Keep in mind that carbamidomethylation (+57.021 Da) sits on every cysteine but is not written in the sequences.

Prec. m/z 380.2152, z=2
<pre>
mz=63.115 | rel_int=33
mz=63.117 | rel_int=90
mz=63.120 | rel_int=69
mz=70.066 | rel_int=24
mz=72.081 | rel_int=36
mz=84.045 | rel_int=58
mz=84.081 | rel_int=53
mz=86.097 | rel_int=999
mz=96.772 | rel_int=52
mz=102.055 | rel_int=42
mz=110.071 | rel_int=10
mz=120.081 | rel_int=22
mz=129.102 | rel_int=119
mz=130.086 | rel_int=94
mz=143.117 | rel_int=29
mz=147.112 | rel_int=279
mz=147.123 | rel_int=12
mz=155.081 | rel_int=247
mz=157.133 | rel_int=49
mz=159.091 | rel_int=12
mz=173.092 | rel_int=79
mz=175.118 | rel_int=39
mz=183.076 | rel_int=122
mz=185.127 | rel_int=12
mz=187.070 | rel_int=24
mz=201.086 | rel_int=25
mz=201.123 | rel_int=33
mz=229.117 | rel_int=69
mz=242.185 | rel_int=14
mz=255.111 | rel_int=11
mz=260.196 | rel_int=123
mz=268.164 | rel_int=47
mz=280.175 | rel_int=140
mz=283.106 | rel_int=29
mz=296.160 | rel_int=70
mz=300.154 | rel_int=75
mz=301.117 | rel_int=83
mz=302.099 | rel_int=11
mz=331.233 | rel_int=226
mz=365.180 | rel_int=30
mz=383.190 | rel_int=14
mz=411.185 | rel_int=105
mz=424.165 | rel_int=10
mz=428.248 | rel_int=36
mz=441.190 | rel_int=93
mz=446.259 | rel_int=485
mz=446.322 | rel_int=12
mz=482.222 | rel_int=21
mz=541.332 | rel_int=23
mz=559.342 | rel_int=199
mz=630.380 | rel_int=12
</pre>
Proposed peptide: EALGEIK
Reliability: good, 95%
Modified residues: none; Elemental formula: C33H58N8O12; Error: -2.1 ppm; Intensity explained: 69%; Bond coverage: 5 of 6; Neutral mass: 758.416 Da
Peak identities:
<pre>
mz=63.115 | rel_int=33 | annotation=unknown
mz=63.117 | rel_int=90 | annotation=unknown
mz=63.120 | rel_int=69 | annotation=unknown
mz=70.066 | rel_int=24 | annotation=unknown
mz=72.081 | rel_int=36 | annotation=unknown
mz=84.045 | rel_int=58 | annotation=immonium E-H2O
mz=84.081 | rel_int=53 | annotation=immonium K-NH3
mz=86.097 | rel_int=999 | annotation=immonium L/I
mz=96.772 | rel_int=52 | annotation=unknown
mz=102.055 | rel_int=42 | annotation=a_1
mz=110.071 | rel_int=10 | annotation=unknown
mz=120.081 | rel_int=22 | annotation=unknown
mz=129.102 | rel_int=119 | annotation=y_1-H2O
mz=130.086 | rel_int=94 | annotation=y_1-NH3
mz=143.117 | rel_int=29 | annotation=unknown
mz=147.112 | rel_int=279 | annotation=y_1
mz=147.123 | rel_int=12 | annotation=unknown
mz=155.081 | rel_int=247 | annotation=unknown
mz=157.133 | rel_int=49 | annotation=internal AL-CO
mz=159.091 | rel_int=12 | annotation=unknown
mz=173.092 | rel_int=79 | annotation=a_2
mz=175.118 | rel_int=39 | annotation=unknown
mz=183.076 | rel_int=122 | annotation=b_2-H2O
mz=185.127 | rel_int=12 | annotation=internal AL
mz=187.070 | rel_int=24 | annotation=internal GE
mz=201.086 | rel_int=25 | annotation=b_2
mz=201.123 | rel_int=33 | annotation=unknown
mz=229.117 | rel_int=69 | annotation=unknown
mz=242.185 | rel_int=14 | annotation=y_2-H2O
mz=255.111 | rel_int=11 | annotation=unknown
mz=260.196 | rel_int=123 | annotation=y_2
mz=268.164 | rel_int=47 | annotation=unknown
mz=280.175 | rel_int=140 | annotation=y_5^2+
mz=283.106 | rel_int=29 | annotation=unknown
mz=296.160 | rel_int=70 | annotation=b_3-H2O
mz=300.154 | rel_int=75 | annotation=internal LGE
mz=301.117 | rel_int=83 | annotation=unknown
mz=302.099 | rel_int=11 | annotation=unknown
mz=331.233 | rel_int=226 | annotation=unknown
mz=365.180 | rel_int=30 | annotation=unknown
mz=383.190 | rel_int=14 | annotation=unknown
mz=411.185 | rel_int=105 | annotation=unknown
mz=424.165 | rel_int=10 | annotation=unknown
mz=428.248 | rel_int=36 | annotation=y_4-H2O
mz=441.190 | rel_int=93 | annotation=unknown
mz=446.259 | rel_int=485 | annotation=y_4
mz=446.322 | rel_int=12 | annotation=unknown
mz=482.222 | rel_int=21 | annotation=b_5-H2O
mz=541.332 | rel_int=23 | annotation=y_5-H2O
mz=559.342 | rel_int=199 | annotation=y_5
mz=630.380 | rel_int=12 | annotation=y_6
</pre>

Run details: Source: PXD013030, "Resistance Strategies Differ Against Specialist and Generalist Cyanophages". Recorded for this sample: organism: Synechococcus; treatment: cyanophage infection. Digested with trypsin. How were the spectra acquired? On Q Exactive, using HCD.